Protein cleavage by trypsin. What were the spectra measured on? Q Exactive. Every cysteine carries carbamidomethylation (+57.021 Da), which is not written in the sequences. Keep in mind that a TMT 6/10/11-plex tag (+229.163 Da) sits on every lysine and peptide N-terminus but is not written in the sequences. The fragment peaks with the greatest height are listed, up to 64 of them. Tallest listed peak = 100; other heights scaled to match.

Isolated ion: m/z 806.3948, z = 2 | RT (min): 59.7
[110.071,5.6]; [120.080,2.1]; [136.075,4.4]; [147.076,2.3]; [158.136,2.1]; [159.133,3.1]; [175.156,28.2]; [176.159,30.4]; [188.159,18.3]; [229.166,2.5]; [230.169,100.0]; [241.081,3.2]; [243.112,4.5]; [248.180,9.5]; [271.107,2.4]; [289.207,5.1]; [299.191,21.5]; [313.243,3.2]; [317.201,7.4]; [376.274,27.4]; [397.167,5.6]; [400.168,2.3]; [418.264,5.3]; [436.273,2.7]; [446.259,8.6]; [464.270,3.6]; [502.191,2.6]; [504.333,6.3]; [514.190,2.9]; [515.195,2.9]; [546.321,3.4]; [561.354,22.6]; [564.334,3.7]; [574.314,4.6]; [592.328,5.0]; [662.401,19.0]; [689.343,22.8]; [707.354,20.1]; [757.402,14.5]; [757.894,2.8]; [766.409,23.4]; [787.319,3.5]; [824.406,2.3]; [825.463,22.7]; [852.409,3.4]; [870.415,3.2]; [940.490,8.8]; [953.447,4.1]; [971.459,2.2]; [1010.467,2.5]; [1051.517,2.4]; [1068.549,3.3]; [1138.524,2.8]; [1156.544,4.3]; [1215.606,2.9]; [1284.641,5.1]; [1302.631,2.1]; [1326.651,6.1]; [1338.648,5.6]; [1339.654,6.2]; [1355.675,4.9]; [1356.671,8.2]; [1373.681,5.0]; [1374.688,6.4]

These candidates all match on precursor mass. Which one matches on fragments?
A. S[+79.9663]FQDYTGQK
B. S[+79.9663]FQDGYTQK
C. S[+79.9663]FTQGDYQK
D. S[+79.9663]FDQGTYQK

S[+79.9663]FQDYTGQK, candidate A. Count of matched b and y ions: 10 for A, 8 for B, 5 for C and 7 for D.

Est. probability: 99%
Labelled peaks:
120.080 → imm. F
136.075 → imm. Y
230.169 → tag ion
376.274 → y1
397.167 → b1
446.259 → b2-H3PO4
504.333 → y2
561.354 → y3
574.314 → b3-H3PO4
662.401 → y4
689.343 → b4-H3PO4
757.402 → precursor-H3PO4²⁺
787.319 → b4
825.463 → y5
852.409 → b5-H3PO4
940.490 → y6
953.447 → b6-H3PO4
1010.467 → b7-H3PO4
1051.517 → y7-NH3
1068.549 → y7
1138.524 → b8-H3PO4
1215.606 → y8